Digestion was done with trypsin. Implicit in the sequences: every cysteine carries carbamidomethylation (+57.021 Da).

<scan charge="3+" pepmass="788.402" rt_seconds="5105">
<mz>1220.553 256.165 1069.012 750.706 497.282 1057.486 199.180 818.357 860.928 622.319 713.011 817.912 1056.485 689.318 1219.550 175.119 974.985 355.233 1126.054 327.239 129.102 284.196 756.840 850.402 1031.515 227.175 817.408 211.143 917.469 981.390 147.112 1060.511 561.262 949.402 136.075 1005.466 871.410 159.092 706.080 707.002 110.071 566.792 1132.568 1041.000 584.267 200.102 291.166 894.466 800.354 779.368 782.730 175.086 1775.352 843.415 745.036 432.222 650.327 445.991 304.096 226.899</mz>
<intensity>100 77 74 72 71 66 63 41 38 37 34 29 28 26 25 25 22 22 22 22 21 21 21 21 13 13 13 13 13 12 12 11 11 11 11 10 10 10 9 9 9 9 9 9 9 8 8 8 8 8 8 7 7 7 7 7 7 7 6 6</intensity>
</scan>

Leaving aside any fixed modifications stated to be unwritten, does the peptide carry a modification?
No modifications to list.

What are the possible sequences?
* ILGMDLSHGGHLTHGSKPSFSGK - very high, 99%

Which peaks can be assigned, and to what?
y21++ = 1069.01, y22+++ = 750.71, a2+ = 199.18, y17++ = 860.93, y6+ = 622.32, y21+++ = 713.01, y19++ = 974.99, y1-H2O+ = 129.10, b3+ = 284.20, b2+ = 227.18, y16++ = 817.41, y18++ = 917.47, y1+ = 147.11, imm(H) = 110.07, y11++ = 566.79, y11+ = 1132.57, y3+ = 291.17, y9+ = 894.47, parent-NH3+++ = 782.73, internal-GMD = 304.10
Probable second peptide in the scan: AALVYGQMNEPPGAR, charge 2, m/z 787.39; its peaks: y1+ = 175.12, b3+ = 256.17, b4+ = 355.23, y5+ = 497.28, y8+ = 871.41, y10+ = 1056.49, y11+ = 1219.55